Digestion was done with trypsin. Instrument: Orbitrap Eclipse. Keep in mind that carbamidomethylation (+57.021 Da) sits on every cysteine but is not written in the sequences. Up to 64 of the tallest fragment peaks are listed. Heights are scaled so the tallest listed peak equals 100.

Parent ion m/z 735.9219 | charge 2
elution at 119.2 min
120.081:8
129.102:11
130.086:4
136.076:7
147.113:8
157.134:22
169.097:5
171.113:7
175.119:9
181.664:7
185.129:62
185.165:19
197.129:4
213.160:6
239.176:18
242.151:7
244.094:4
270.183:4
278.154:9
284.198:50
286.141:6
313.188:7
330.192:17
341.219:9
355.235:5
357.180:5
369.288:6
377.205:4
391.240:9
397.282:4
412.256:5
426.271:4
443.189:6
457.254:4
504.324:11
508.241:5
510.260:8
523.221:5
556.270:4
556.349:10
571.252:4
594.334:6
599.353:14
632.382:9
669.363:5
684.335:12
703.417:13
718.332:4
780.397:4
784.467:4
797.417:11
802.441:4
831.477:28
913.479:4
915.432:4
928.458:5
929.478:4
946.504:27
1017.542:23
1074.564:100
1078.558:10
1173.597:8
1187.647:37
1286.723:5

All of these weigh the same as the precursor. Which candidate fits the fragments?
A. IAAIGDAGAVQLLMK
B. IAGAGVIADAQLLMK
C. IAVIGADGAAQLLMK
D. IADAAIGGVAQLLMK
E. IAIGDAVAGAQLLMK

Option: C; peptide: IAVIGADGAAQLLMK. Counting the matched b and y ions gives 9 for A, 10 for B, 16 for C, 9 for D and 10 for E.

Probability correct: 0.99
Matched peaks:
1074.564  y11
185.129  b2
284.198  b3
1187.647  y12
831.477  y8
946.504  y9
1017.542  y10
157.134  a2
185.165  internal VI-CO
703.417  y6
129.102  y1-H2O
504.324  y4
632.382  y5
341.219  internal AVIG
391.240  y3
278.154  y2
147.113  y1
242.151  internal QL
171.113  internal AV
313.188  internal AQL
594.334  y12++
213.160  internal VI
369.288  a4
357.180  internal IGAD
1286.723  y13
355.235  internal QLL
244.094  internal GAD
397.282  b4
270.183  internal VIG
929.478  y9-NH3
130.086  y1-NH3
426.271  internal AQLL